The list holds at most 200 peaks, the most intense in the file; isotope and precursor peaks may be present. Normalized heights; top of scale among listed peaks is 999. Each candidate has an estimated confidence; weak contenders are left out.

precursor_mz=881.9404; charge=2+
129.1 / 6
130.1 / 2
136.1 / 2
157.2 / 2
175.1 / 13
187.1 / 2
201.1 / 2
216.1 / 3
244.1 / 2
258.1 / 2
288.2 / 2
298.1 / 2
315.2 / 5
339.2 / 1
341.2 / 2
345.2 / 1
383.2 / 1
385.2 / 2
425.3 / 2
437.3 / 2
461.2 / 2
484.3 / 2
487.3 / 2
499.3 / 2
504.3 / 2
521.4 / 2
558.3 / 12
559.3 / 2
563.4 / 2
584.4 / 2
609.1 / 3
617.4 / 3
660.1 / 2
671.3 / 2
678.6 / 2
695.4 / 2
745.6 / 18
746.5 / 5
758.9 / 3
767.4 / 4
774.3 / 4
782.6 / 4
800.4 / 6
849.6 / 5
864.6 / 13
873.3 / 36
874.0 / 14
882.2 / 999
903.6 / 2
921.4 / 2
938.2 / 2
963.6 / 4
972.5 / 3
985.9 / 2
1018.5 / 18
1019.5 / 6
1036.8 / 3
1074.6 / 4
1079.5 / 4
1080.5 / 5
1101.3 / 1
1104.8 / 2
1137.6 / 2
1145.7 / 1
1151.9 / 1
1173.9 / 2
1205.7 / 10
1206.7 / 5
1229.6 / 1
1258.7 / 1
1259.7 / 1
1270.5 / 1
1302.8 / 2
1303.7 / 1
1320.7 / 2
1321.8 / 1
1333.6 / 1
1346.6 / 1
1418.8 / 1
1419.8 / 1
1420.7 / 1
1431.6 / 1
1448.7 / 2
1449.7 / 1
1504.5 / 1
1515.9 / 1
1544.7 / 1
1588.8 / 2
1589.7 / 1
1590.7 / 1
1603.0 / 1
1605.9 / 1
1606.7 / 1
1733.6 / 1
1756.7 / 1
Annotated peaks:
175.1: y1 +R
504.3: y4 +SLE
617.4: y5 +I
745.6: y6 +K
963.6: y8 +CD
1205.7: y10 +LE
1320.7: y11 +D
1448.7: y12 +Q
315.2: b3 +SAR
558.3: b5 +QD
671.3: b6 +L
800.4: b7 +E
903.6: b8 +C
1018.5: b9 +D
1346.6: b12 +KIS
1588.8: b14 +LE
157.2: y1-H2O
487.3: y4-NH3
1074.6: y9-H2O
1302.8: y11-H2O
298.1: b3-NH3
425.3: b4-H2O
873.3: prec-H2O(2+)
559.3: b5 13C
746.5: y6 13C
1019.5: b9 13C
1206.7: y10 13C
1303.7: y11-H2O 13C
1321.8: y11 13C
1449.7: y12 13C
1589.7: b14 13C
Candidate: SARQDLECDKISLER
How sure: confident
Chemical formula: C71H123N23O27S
Precursor error: -1.0 ppm
Backbone bonds with an ion: 11 of 14
Organism: Mus musculus
Precursor neutral mass: 1761.866 Da
Order taken from the database: S1-R3, L13-E14

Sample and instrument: The sample was obtained from Mus musculus. The sample: strain: TX1072 female embryonic stem cell line or derived clone; material: embryonic stem cell nuclear extract; extract: anti-FLAG immunoprecipitation, on-bead digest. Cleavage enzyme: trypsin. The measurements used Orbitrap Fusion as the mass spectrometer and HCD for fragmentation. Fragments were measured at unit resolution, so match them within 0.5 m/z.